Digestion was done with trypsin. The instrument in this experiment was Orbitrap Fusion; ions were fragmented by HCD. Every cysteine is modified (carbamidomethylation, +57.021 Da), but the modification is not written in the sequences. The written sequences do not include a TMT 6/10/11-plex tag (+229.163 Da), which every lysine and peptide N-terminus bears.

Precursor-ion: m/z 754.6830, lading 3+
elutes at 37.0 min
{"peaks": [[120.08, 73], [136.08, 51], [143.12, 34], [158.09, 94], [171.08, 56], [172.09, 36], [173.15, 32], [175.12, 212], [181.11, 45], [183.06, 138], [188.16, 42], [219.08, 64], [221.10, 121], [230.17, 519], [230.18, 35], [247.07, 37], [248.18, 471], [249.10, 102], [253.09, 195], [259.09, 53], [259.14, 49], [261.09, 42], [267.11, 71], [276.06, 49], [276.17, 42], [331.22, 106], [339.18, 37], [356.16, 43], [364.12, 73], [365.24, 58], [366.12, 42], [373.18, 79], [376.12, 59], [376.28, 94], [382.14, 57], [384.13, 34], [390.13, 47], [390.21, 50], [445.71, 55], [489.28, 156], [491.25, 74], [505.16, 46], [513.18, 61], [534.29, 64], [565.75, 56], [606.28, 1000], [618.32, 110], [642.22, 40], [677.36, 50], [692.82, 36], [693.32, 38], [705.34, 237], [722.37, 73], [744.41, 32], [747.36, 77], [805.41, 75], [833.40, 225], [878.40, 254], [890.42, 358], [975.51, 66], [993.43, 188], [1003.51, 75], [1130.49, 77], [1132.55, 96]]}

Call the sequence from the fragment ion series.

Given a precursor m/z of 754.6830 and a charge of 3+, the neutral mass equals 2261.027 Da.

Beginning at water plus a proton (19.018), read the y ions from the C-terminus:
y1 175.12: +156.10 = R
y2 276.17: +101.05 = T
y3 390.21: +114.04 = N
y4 489.28: +99.07 = V
y5 618.32: +129.04 = E
y6 747.36: +129.04 = E
y7 878.40: +131.04 = M
y8 993.43: +115.03 = D
y9 1130.49: +137.06 = H
Step from the last y ion to MH+: 1131.54 = an unread stretch

b ions in order from the N-terminus, measured from a proton (1.007):
b1 331.22: +330.21 = T with the terminal +229.16
b2 491.25: +160.03 = C(+57.02)
b3 606.28: +115.03 = D
b4 705.34: +99.06 = V
b5 833.40: +128.06 = Q
b6 890.42: +57.02 = G
b7 1003.51: +113.09 = L/I
b8 1132.55: +129.04 = E

The matched peptide is TCDVQGLEHDMEEVNTR, calculated mass 2261.026 Da. Telling L from I takes more than these masses.

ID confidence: confident, 99%
Peak labels:
158.09 y1-NH3
175.12 y1
219.08 DM-CO internal
230.17 cleaved tag
247.07 DM internal
249.10 EH-H2O internal
253.09 HD internal
259.09 EE internal
259.14 y2-NH3
261.09 ME internal
267.11 EH internal
276.06 CD internal
276.17 y2
331.22 b1
364.12 EHD-H2O internal
373.18 y3-NH3
376.12 DME internal
382.14 EHD internal
384.13 HDM internal
390.13 MEE internal
390.21 y3
489.28 y4
491.25 b2
505.16 DMEE internal
513.18 EHDM internal
565.75 y9^2
606.28 b3
618.32 y5
692.82 b10^2
693.32 b10^2+i
705.34 b4
747.36 y6
805.41 a5
833.40 b5
878.40 y7
890.42 b6
975.51 a7
993.43 y8
1003.51 b7
1130.49 y9
1132.55 b8